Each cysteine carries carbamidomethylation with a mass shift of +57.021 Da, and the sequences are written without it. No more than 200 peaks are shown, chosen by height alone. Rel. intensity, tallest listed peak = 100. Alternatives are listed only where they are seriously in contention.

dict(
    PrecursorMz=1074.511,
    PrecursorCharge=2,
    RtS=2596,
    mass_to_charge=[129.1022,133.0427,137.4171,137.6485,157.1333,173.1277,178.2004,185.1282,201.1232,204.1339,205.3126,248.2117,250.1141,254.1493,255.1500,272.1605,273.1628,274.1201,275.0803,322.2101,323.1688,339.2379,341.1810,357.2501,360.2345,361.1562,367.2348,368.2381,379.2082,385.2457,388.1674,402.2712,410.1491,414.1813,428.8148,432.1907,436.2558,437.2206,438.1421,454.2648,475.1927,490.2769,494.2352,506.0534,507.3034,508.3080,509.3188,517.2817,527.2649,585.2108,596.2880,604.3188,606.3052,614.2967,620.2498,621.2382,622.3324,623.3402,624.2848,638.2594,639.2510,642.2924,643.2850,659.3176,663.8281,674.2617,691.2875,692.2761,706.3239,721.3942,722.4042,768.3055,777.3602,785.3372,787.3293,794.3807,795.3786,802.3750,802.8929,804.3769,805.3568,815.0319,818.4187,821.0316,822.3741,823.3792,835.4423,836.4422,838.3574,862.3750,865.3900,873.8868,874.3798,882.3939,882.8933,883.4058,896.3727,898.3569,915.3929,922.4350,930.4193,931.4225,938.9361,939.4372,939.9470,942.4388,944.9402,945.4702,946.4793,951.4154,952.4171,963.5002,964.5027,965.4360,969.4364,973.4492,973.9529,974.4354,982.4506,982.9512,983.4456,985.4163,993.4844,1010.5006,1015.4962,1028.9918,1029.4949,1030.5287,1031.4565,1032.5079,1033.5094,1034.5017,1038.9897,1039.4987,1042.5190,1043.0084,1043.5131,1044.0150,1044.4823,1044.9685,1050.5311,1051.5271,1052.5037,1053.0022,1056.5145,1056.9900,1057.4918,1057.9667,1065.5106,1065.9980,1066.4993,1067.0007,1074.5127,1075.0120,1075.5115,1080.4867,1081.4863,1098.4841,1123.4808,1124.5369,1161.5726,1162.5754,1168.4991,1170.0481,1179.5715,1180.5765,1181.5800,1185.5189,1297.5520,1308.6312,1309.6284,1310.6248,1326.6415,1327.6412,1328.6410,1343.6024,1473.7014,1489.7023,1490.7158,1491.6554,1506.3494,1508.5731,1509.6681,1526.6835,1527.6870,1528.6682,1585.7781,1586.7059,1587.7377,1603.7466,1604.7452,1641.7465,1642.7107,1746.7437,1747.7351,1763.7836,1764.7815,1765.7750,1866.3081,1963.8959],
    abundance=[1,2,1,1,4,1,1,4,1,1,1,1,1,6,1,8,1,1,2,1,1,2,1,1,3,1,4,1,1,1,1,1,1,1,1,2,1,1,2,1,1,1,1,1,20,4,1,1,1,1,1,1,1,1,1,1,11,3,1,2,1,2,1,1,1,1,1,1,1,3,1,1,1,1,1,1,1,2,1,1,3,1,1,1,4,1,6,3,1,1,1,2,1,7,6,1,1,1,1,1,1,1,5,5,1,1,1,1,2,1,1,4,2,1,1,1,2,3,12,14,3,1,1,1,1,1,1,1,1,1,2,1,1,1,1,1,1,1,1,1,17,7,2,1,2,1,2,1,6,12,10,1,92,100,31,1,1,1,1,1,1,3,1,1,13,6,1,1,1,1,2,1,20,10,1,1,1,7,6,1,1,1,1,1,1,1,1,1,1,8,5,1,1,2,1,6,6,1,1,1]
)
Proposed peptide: ALSLCNYFESQNVDFRGK
Estimated confidence: 0.99
PTMs: only the fixed ones
Chemical formula: C94H142N26O30S
Observed mass: 2147.007 Da
Fragment ions:
m/z 1075.0120: precursor²⁺+i
m/z 1074.5127: precursor²⁺
m/z 1075.5115: precursor²⁺+2i
m/z 1326.6415: y11
m/z 507.3034: y4
m/z 1050.5311: y9
m/z 982.9512: y16²⁺+i
m/z 1179.5715: y10
m/z 1065.9980: precursor-NH3²⁺
m/z 982.4506: y16²⁺
m/z 622.3324: y5
m/z 1327.6412: y11+i
m/z 1066.4993: precursor-NH3²⁺+i
m/z 272.1605: b3
m/z 1603.7466: y13
m/z 1489.7023: y12
m/z 882.3939: y14²⁺
m/z 1051.5271: y9+i
m/z 1763.7836: y14
m/z 1490.7158: y12+i
m/z 1180.5765: y10+i
m/z 882.8933: y14²⁺+i
m/z 835.4423: y7
m/z 254.1493: b3-H2O
m/z 1764.7815: y14+i
m/z 1065.5106: precursor-H2O²⁺
m/z 939.4372: y15²⁺+i
m/z 938.9361: y15²⁺
m/z 1604.7452: y13+i
m/z 367.2348: b4-H2O
m/z 822.3741: b7
m/z 963.5002: y8
m/z 157.1333: a2
m/z 185.1282: b2
m/z 508.3080: y4+i
m/z 721.3942: y6
m/z 360.2345: y3
m/z 836.4422: y7+i
m/z 805.3568: b7-NH3
m/z 983.4456: y16²⁺+2i
m/z 623.3402: y5+i
m/z 438.1421: CNY internal
m/z 275.0803: CN internal
m/z 1309.6284: y11-NH3
m/z 1033.5094: y9-NH3
m/z 1746.7437: y14-NH3
m/z 873.8868: y14-NH3²⁺
m/z 946.4793: y8-NH3
m/z 802.3750: y13²⁺
m/z 133.0427: C(cam) immonium
m/z 964.5027: y8+i
m/z 642.2924: b6-NH3
m/z 361.1562: SLC internal
m/z 1098.4841: b9
m/z 1067.0007: precursor-NH3²⁺+2i
m/z 1039.4987: y17²⁺+i
m/z 722.4042: y6+i
m/z 1161.5726: y10-H2O
m/z 952.4171: b8-NH3
m/z 939.9470: y15²⁺+2i
m/z 385.2457: b4
m/z 173.1277: LS-CO internal
m/z 475.1927: SLCN internal
m/z 274.1201: LC internal
m/z 1765.7750: y14+2i
m/z 1586.7059: y13-NH3
m/z 1526.6835: b13
m/z 794.3807: a7
m/z 357.2501: a4
m/z 1308.6312: y11-H2O
m/z 1328.6410: y11+2i
m/z 604.3188: y5-H2O
m/z 1038.9897: y17²⁺
m/z 1310.6248: y11-NH3+i
m/z 1747.7351: y14-NH3+i
m/z 368.2381: b4-H2O+i
m/z 823.3792: b7+i
m/z 659.3176: b6
m/z 818.4187: y7-NH3
m/z 930.4193: y15-NH3²⁺
m/z 1527.6870: b13+i
m/z 1181.5800: y10+2i
m/z 585.2108: CNYF internal
m/z 527.2649: b5-H2O
m/z 973.4492: y16-H2O²⁺
m/z 1509.6681: b13-NH3
m/z 804.3769: b7-H2O
m/z 1080.4867: b9-H2O
m/z 129.1022: y1-H2O
m/z 204.1339: y2
m/z 490.2769: y4-NH3
m/z 201.1232: LS internal
m/z 1963.8959: y16
m/z 273.1628: b3+i
m/z 1081.4863: b9-H2O+i
m/z 795.3786: a7+i
m/z 1185.5189: b10
m/z 1168.4991: b10-NH3
m/z 663.8281: y11²⁺
m/z 388.1674: LCN internal
m/z 255.1500: b3-H2O+i

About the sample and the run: Sample details: run type: standard. Fragment ions were generated by HCD. The peptides are synthetic standards.